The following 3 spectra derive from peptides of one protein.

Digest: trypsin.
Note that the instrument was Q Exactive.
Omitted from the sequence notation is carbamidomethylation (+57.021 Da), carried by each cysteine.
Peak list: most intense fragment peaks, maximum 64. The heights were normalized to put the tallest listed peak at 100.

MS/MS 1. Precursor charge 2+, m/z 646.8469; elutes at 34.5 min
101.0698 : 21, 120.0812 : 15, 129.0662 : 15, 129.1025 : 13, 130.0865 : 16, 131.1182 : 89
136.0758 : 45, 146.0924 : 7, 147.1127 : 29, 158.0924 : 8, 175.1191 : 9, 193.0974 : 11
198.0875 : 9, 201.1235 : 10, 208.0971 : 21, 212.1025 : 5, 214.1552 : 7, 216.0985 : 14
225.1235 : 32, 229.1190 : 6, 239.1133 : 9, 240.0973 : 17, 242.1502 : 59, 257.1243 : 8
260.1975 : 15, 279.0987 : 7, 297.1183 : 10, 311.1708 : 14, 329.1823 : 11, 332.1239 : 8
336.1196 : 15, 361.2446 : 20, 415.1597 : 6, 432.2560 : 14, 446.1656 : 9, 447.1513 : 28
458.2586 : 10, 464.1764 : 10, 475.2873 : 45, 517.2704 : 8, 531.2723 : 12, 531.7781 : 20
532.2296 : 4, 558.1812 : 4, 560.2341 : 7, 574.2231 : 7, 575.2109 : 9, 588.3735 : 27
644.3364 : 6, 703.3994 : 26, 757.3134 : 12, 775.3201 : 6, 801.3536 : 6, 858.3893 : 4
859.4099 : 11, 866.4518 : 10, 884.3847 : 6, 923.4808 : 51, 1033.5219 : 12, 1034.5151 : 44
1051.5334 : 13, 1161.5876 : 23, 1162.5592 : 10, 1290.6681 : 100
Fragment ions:
- 147.11: y1
- 260.20: y2
- 361.24: y3
- 475.29: y4
- 588.37: y5
- 703.40: y6
- 866.45: y7
- 923.48: y8
- 1051.53: y9
- 242.15: b2
- 129.10: y1-H2O
- 130.09: y1-NH3
- 458.26: y4-NH3
- 1033.52: y9-H2O
- 1034.52: y9-NH3
- 517.27: y9-H2O(2+)
- 1161.59: y10-H2O
- 1162.56: y10-NH3
- 225.12: b2-NH3
- 214.16: a2
- 198.09: int NT-H2O
- 201.12: int DI-CO
- 216.10: int NT
- 229.12: int DI
- 257.12: int QQ
- 279.10: int YD
- 311.17: int INT-H2O
- 329.18: int INT
- 336.12: int GYD
- 464.18: int QGYD
- 101.07: immonium Q
- 136.08: immonium Y
Likeliest peptide: IQQGYDINTIK (confidence 99%)

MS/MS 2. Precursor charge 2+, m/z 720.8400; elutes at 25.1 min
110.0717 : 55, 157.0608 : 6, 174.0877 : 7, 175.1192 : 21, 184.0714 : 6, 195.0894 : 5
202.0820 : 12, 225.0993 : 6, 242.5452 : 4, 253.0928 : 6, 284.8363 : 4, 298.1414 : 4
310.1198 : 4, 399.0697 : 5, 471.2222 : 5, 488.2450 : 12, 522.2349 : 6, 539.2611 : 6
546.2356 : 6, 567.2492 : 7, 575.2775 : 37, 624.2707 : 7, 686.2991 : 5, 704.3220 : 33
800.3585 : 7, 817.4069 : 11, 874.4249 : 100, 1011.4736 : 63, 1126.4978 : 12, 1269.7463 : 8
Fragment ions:
- 175.12: y1
- 488.25: y4
- 575.28: y5
- 704.32: y6
- 817.41: y7
- 874.42: y8
- 1011.47: y9
- 1126.50: y10
- 202.08: b2
- 567.25: b5
- 624.27: b6
- 471.22: y4-NH3
- 686.30: y6-H2O
- 184.07: b2-H2O
- 298.14: b3-NH3
- 174.09: a2
- 195.09: int HG
- 225.10: int DH-CO
- 253.09: int DH
- 110.07: immonium H
Likeliest peptide: NSLDHGIESPSER (confidence 99%)

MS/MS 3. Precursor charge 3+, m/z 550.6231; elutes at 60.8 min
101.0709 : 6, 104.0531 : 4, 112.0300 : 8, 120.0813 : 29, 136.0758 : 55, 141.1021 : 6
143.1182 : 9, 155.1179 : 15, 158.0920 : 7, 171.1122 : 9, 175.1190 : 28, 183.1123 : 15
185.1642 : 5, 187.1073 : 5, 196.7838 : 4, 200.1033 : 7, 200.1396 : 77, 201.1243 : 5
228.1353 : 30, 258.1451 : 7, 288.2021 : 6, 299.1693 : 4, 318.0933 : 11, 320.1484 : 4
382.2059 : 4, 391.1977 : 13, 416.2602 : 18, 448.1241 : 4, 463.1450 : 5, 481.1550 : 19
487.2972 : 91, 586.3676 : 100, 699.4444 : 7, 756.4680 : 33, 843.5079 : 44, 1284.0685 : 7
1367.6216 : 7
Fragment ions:
- 175.12: y1
- 288.20: y2
- 416.26: y3
- 487.30: y4
- 586.37: y5
- 699.44: y6
- 756.47: y7
- 843.51: y8
- 228.14: b2
- 391.20: b3
- 158.09: y1-NH3
- 200.14: a2
- 143.12: int GI-CO
- 171.11: int GI
- 187.11: int VS
- 200.10: int AQ
- 258.15: int SGI
- 299.17: int VAQ
- 318.09: int SDD
- 481.16: int YSDD
- 101.07: immonium Q
- 136.08: immonium Y
Likeliest peptide: NIYSDDVSGIVAQLR (confidence 99%)

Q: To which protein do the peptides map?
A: Chemotaxis protein CheA (cheA, S5ZLZ8, Treponema pedis).

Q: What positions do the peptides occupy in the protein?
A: NIYSDDVSGIVAQLR (113-127), IQQGYDINTIK (410-420), NSLDHGIESPSER (525-537).

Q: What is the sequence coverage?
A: 39 of 806 residues (5%).